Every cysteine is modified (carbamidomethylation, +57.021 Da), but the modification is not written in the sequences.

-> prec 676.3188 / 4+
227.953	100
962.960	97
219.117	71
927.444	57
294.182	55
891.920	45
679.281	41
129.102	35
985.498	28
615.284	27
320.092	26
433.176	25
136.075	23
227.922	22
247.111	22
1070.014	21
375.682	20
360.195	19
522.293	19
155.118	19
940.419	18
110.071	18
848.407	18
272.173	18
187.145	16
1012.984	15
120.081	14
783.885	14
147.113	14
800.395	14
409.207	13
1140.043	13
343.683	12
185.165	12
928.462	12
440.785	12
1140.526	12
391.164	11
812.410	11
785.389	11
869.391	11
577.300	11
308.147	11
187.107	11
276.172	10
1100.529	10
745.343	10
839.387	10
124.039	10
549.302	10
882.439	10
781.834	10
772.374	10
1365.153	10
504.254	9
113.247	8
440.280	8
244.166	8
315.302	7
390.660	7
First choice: M(ox)VIGM(ox)DVAASEFYRDGKYDLDFK (confidence 99%)
PTMs: oxidation on M1 and oxidation on M5
Share of listed intensity explained: 59%
Source protein: Gamma-enolase (Eno2, P17183)
Measured neutral mass: 2701.246 Da
Peak assignments: 147.113 -> y1; 294.182 -> y2; 409.207 -> y3; 522.293 -> y4; 800.395 -> y6; 985.498 -> y8; 1100.529 -> y9; 783.885 -> y12^2+; 848.407 -> y13^2+; 891.920 -> y14^2+; 927.444 -> y15^2+; 962.960 -> y16^2+; 1070.014 -> y18^2+; 247.111 -> b2; 360.195 -> b3; 679.281 -> b6; 129.102 -> y1-H2O; 276.172 -> y2-H2O; 615.284 -> b6-CH4SO; 785.389 -> b8-CH4SO; 219.117 -> a2; 320.092 -> internal GM(ox)D; 433.176 -> internal IGM(ox)D; 120.081 -> Imm-F; 136.075 -> Imm-Y

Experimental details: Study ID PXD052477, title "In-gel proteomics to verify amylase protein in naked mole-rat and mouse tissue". Species listed for the study: Mus musculus and Heterocephalus glaber. Sample conditions: extract: in-gel tryptic digest. The sample was digested using trypsin. Peptides were fragmented with HCD and the spectra were recorded on Orbitrap Exploris 480.